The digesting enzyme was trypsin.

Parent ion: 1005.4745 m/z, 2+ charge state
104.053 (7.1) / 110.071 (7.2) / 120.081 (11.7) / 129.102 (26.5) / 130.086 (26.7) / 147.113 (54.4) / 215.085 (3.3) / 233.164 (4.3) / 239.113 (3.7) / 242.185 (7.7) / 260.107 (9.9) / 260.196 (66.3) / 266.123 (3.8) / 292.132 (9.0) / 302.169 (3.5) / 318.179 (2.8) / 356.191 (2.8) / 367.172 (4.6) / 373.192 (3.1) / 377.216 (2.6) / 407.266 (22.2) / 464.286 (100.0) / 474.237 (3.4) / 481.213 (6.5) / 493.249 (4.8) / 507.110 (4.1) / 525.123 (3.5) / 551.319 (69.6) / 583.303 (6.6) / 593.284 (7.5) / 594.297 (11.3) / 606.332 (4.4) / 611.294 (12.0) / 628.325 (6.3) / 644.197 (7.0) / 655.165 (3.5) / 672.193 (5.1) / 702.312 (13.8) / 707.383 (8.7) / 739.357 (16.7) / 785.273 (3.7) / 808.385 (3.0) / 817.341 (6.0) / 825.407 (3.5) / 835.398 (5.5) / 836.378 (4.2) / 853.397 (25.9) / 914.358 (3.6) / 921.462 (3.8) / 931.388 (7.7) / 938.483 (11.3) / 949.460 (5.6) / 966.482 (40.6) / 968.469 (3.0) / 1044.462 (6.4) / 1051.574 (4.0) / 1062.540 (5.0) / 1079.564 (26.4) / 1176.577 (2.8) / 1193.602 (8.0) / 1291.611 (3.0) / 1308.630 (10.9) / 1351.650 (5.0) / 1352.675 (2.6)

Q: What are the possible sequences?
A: GAMITHQNIINDC(triox)SGFIK [90%]

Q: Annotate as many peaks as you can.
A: 104.05: imm M, 110.07: imm H, 120.08: imm F, 129.10: y1-H2O, 130.09: y1-NH3, 147.11: y1, 239.11: internal-TH, 242.19: y2-H2O, 260.11: b3, 260.20: y2, 266.12: internal-HQ, 292.13: internal-SGF, 318.18: internal-GFI, 356.19: internal-QNI, 367.17: internal-THQ, 373.19: b4, 407.27: y3, 464.29: y4, 474.24: b5, 481.21: internal-THQN, 493.25: internal-HQNI, 551.32: y5, 583.30: a6, 593.28: b6-H2O, 611.29: b6, 702.31: y6, 739.36: b7, 817.34: y7, 825.41: a8, 835.40: b8-H2O, 836.38: b8-NH3, 853.40: b8, 914.36: y8-NH3, 931.39: y8, 938.48: a9, 949.46: b9-NH3, 966.48: b9, 1044.46: y9, 1051.57: a10, 1062.54: b10-NH3, 1079.56: b10, 1176.58: b11-NH3, 1193.60: b11, 1291.61: b12-NH3, 1308.63: b12